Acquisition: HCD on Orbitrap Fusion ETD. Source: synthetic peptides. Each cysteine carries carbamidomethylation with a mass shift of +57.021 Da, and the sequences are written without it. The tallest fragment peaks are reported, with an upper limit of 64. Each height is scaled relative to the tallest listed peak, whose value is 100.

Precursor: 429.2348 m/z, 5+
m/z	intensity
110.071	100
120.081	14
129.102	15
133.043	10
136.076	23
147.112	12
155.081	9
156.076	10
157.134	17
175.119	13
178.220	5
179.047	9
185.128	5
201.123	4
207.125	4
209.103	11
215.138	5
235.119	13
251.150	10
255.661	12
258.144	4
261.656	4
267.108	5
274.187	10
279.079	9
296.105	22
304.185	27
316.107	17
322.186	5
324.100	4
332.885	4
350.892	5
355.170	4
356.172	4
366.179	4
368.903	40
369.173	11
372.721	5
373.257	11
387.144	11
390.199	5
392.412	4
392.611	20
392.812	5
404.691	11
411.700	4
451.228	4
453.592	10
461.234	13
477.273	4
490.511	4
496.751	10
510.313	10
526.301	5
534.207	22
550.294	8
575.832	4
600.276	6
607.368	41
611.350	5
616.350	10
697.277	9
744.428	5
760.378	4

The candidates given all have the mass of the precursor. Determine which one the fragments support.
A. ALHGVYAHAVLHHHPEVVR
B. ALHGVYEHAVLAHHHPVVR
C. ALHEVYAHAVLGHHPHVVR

The answer is C. Matched b and y ion counts: 5 for A, 9 for B and 20 for C.

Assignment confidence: firm, 99%
Annotation:
- 110.07: imm H
- 136.08: imm Y
- 157.13: a2
- 175.12: y1
- 185.13: b2
- 207.13: int(HP-CO)
- 209.10: int(AH)
- 235.12: int(HP)
- 251.15: int(LH)
- 255.66: y4^2
- 267.11: int(HE)
- 274.19: y2
- 304.19: y5^2
- 322.19: b3
- 366.18: int(HEV)
- 372.72: y6^2
- 373.26: y3
- 392.41: y17^5
- 451.23: b4
- 453.59: y12^3
- 461.23: b8^2
- 477.27: y13^3
- 496.75: b9^2
- 510.31: y4
- 526.30: y9^2
- 550.29: b5
- 575.83: y10^2
- 607.37: y5
- 611.35: y11^2
- 744.43: y6